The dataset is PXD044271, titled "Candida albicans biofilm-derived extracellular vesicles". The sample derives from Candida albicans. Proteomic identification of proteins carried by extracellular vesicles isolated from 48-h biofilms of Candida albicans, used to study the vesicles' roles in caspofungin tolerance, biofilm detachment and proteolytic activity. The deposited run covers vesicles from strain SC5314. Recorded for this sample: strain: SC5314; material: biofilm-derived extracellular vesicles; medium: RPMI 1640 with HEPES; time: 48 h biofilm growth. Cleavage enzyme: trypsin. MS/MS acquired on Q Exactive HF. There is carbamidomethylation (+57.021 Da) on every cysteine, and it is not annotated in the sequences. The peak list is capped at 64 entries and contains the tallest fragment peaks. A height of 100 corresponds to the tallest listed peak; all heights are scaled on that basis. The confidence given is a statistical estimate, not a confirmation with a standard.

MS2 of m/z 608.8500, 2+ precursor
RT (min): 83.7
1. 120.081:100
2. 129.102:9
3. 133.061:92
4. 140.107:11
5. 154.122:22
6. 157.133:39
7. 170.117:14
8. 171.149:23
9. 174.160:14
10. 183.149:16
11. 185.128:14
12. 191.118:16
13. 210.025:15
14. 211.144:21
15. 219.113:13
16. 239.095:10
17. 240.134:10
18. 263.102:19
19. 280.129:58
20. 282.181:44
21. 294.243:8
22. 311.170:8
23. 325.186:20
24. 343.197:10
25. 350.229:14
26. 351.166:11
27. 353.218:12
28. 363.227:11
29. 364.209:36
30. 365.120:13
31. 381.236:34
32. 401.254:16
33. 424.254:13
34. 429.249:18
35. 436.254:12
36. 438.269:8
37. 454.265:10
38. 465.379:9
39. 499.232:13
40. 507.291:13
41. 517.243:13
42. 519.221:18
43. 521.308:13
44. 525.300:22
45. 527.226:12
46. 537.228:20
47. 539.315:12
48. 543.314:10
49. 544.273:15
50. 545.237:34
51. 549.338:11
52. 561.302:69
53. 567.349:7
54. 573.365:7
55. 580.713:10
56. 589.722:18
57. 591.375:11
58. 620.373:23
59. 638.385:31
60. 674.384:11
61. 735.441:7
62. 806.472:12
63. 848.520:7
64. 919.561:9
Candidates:
* ALGTVTLPLAFN - tentative, 50%
* ALGTVTLPIAFN - tentative, 50%
Ion assignments under the best match: y1 (133.061) | y2 (280.129) | y3 (351.166) | y5 (561.302) | y6 (674.384) | b2 (185.128) | b4 (343.197) | b6 (543.314) | y2-NH3 (263.102) | y5-NH3 (544.273) | b4-H2O (325.186) | b5-H2O (424.254) | b6-H2O (525.300) | b7-H2O (638.385) | b8-H2O (735.441) | b9-H2O (848.520) | b10-H2O (919.561) | a2 (157.133) | LP-CO internal (183.149) | AF-CO internal (191.118) | LP internal (211.144) | AF internal (219.113) | PLA internal (282.181) | PLAF internal (429.249) | imm(F) (120.081)